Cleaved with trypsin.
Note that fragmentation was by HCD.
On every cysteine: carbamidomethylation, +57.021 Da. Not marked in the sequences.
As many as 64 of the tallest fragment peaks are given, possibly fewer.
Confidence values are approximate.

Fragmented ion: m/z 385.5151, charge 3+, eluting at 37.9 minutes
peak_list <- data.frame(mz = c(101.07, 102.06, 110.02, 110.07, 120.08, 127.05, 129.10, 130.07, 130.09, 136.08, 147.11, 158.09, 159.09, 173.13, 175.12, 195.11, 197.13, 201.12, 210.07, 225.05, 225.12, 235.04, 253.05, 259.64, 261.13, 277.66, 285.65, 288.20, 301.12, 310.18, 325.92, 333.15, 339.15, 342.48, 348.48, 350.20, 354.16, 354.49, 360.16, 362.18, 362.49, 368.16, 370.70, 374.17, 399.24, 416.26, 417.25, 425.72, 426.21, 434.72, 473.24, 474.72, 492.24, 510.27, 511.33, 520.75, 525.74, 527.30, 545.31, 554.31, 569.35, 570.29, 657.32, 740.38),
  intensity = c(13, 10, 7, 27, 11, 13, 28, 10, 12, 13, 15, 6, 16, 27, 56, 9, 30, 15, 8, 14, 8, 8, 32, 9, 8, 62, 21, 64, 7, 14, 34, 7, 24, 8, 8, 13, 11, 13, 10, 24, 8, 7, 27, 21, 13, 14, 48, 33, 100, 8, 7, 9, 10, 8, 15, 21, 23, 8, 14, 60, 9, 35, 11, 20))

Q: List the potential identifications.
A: NGDQWHEIR
ID confidence: 99%
Other contenders: none in contention

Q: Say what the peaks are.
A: imm Q (101.07), imm E (102.06), imm H (110.07), y1-NH3 (158.09), imm W (159.09), y1 (175.12), y4²⁺ (277.66), y2 (288.20), int(GDQ) (301.12), y5-NH3²⁺ (362.18), y5²⁺ (370.70), y3-H2O (399.24), y3 (417.25), y6-H2O²⁺ (425.72), y6-NH3²⁺ (426.21), y6²⁺ (434.72), y7²⁺ (492.24), y8²⁺ (520.75), y4 (554.31), y5 (740.38)

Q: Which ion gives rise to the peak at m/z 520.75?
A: The identity of the m/z 520.75 peak is y8²⁺: the last 8 residues (GDQWHEIR), charge 2+.